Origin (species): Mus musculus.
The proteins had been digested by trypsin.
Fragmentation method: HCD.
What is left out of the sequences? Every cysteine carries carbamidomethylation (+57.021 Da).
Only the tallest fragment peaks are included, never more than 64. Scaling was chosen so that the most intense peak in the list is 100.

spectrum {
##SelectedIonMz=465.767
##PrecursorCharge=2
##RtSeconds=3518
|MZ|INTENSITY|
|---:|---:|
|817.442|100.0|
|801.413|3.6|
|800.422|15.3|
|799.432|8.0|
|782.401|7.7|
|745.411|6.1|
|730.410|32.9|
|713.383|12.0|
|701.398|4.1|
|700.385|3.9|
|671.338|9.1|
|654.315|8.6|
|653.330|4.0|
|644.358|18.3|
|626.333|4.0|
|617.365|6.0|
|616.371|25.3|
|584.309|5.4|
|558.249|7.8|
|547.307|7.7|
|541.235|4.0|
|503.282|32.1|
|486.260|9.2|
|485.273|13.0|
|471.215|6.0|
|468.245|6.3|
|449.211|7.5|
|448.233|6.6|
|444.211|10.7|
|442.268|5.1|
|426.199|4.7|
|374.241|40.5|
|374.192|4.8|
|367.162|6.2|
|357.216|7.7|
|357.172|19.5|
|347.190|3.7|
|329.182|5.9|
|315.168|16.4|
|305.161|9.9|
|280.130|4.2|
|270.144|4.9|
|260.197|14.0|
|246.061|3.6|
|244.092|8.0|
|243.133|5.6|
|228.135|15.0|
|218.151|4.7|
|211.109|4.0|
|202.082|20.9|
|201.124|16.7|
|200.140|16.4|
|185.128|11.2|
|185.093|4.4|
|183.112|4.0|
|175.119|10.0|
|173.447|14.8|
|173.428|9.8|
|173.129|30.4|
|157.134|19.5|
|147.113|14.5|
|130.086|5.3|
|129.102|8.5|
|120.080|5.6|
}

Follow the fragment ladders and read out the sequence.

The precursor at m/z 465.767, charge 2+, has a neutral mass of 929.519 Da.

y-ion series, C-terminus onward, starting at 19.018 (water plus a proton):
y1 147.113: +128.095 = K
y2 260.197: +113.084 = L/I
y3 374.241: +114.044 = N
y4 503.282: +129.041 = E
y5 616.371: +113.089 = L/I
y6 730.410: +114.039 = N
y7 817.442: +87.032 = S
Last y ion to MH+: 113.08 = L/I

b-ion ladder, read starting at the N-terminus, from a single proton (1.007):
b2 201.124: +200.117 = a mass that would fit L/I + S, or T + V
b3 315.168: +114.044 = N
b? 671.338: +356.170 = an unassigned stretch
MH+ less water exceeds the last b ion by 241.18, corresponding to a mass that would fit K + L/I

The sequence assigned to this spectrum is ISNLENLK, and its computed mass is 929.518 Da. The ladders do not distinguish L from I.

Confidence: 99%
Assigned peaks: y1-H2O = 129.10; y1-NH3 = 130.09; y1 = 147.11; a2 = 173.13; b2-H2O = 183.11; NL-CO internal = 200.14; b2 = 201.12; SN internal = 202.08; NL internal = 228.14; LE internal = 243.13; EN internal = 244.09; y2 = 260.20; b3 = 315.17; y3-NH3 = 357.22; y3 = 374.24; SNLE internal = 444.21; y4-H2O = 485.27; y4-NH3 = 486.26; y4 = 503.28; y5 = 616.37; b6-H2O = 653.33; b6-NH3 = 654.32; b6 = 671.34; y6-NH3 = 713.38; y6 = 730.41; y7-H2O = 799.43; y7-NH3 = 800.42; y7 = 817.44